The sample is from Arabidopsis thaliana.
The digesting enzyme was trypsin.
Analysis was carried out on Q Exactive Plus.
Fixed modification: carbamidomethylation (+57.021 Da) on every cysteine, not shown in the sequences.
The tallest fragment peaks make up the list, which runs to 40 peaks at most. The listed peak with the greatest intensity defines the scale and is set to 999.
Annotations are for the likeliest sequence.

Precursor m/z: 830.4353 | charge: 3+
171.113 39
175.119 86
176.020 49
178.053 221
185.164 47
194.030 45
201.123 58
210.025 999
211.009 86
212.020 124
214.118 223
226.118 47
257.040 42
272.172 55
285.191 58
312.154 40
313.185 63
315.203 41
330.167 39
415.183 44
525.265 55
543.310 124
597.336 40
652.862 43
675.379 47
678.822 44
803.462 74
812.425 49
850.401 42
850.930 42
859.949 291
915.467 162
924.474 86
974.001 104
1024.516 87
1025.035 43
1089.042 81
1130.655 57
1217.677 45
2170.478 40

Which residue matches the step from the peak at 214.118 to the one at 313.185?
A gap of 99.067 fits valine (V), residue mass 99.068.

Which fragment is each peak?
y_1+ +R at 175.119, y_6+ at 675.379, y_7+ +K at 803.462, y_10+ +IVD at 1130.655, y_11+ +S at 1217.677, y_12++ +S at 652.862, y_16++ at 859.949, y_17++ +E at 924.474, y_18++ +V at 974.001, y_19++ +T at 1024.516, y_20++ +E at 1089.042, b_3+ +AAA at 214.118, b_4+ +V at 313.185, y_16-H2O++ at 850.930, y_17-H2O++ at 915.467, b_6-H2O+ at 525.265, a_4+ at 285.191, int. VET-H2O at 312.154, int. KSV at 315.203, int. VET at 330.167, int. PTTD at 415.183

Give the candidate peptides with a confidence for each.
1. AAAVETVEPTTDSSIVDKSVNSIR (probable, 90%)